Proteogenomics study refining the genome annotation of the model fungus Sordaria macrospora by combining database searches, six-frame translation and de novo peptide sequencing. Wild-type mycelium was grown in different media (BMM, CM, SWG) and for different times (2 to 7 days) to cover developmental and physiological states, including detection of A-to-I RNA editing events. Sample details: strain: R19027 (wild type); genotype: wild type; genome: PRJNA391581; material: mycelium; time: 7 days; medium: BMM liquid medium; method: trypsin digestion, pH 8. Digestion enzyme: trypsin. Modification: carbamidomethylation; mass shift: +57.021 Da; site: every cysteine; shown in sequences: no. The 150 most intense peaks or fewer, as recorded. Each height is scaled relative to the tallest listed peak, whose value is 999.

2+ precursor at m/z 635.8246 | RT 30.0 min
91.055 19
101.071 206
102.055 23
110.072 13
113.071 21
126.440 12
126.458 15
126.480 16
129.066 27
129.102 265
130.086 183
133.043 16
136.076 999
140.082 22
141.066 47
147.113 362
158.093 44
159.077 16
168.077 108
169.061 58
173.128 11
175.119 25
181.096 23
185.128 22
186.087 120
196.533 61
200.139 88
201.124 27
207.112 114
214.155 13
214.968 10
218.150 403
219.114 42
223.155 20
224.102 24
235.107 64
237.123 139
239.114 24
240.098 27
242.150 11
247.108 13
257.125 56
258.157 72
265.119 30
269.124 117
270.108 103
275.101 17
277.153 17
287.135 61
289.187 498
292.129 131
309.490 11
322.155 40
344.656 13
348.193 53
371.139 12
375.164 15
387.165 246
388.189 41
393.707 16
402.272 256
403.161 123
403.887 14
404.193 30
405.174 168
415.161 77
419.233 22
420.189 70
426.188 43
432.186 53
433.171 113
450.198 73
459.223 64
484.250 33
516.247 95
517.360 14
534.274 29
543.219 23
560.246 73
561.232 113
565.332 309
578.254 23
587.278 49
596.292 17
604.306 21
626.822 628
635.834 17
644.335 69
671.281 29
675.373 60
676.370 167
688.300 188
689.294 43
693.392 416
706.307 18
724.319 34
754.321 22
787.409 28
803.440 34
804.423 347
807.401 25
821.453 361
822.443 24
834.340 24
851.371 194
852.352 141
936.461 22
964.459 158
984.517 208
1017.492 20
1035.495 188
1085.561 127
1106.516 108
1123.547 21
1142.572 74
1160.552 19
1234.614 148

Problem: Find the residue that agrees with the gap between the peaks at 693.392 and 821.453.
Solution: Subtraction gives 128.061, which matches the residue mass of glutamine (Q) (128.059).

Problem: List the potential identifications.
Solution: QGTYQQYLAAK (0.99)

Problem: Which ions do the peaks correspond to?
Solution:
mz,ion
101.071,a1
129.102,y1-H2O
130.086,y1-NH3
136.076,imm(Y)
141.066,internal-GT-H2O
147.113,y1
158.093,a2
159.077,internal-GT
168.077,b2-H2O
169.061,b2-NH3
185.128,internal-LA
186.087,b2
200.139,y2-H2O
201.124,y2-NH3
218.150,y2
237.123,internal-TY-CO
247.108,internal-TY-H2O
257.125,internal-QQ
265.119,internal-TY
269.124,b3-H2O
270.108,b3-NH3
277.153,internal-YL
287.135,b3
289.187,y3
292.129,internal-YQ
348.193,internal-YLA
402.272,y4
420.189,internal-YQQ
432.186,b4-H2O
433.171,b4-NH3
450.198,b4
484.250,y8-NH3++
534.274,y9-H2O++
560.246,b5-H2O
561.232,b5-NH3
565.332,y5
578.254,b5
626.822,prec-H2O++
676.370,y6-NH3
688.300,b6-H2O
689.294,b6-NH3
693.392,y6
706.307,b6
804.423,y7-NH3
821.453,y7
851.371,b7-H2O
852.352,b7-NH3
964.459,b8-H2O
984.517,y8
1035.495,b9-H2O
1085.561,y9
1106.516,b10-H2O
1142.572,y10

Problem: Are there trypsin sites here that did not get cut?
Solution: It has none.